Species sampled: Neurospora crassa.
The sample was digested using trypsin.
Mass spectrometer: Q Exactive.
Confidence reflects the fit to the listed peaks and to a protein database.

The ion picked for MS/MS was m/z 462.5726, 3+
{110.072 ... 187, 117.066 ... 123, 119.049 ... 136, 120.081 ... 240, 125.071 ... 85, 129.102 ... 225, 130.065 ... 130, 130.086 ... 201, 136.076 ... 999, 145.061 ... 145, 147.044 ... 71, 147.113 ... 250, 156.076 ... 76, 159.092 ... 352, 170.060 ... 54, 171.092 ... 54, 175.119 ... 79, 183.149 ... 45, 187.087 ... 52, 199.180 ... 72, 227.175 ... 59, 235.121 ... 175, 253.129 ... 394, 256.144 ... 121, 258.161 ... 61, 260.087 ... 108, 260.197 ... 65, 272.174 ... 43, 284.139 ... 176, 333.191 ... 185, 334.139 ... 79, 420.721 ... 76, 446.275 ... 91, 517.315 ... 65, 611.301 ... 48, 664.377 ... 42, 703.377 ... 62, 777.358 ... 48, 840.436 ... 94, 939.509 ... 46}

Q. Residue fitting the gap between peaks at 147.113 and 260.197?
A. A gap of 113.084 fits leucine or isoleucine (L/I), residue mass 113.084.

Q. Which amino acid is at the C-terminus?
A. K (lysine).

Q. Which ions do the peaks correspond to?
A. y1 +K = 147.11, y2 +L = 260.20, y3 +W = 446.28, y5 +EQ = 703.38, y6 +H = 840.44, y6++ = 420.72, y7 +V = 939.51, y1-H2O = 129.10, y1-NH3 = 130.09, b9-H2O++ = 611.30, int. PW-CO = 256.14, int. PW = 284.14, immonium H = 110.07, immonium Y = 136.08, immonium W = 159.09

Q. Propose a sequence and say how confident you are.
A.
1. YPWVHEQWLK (confident)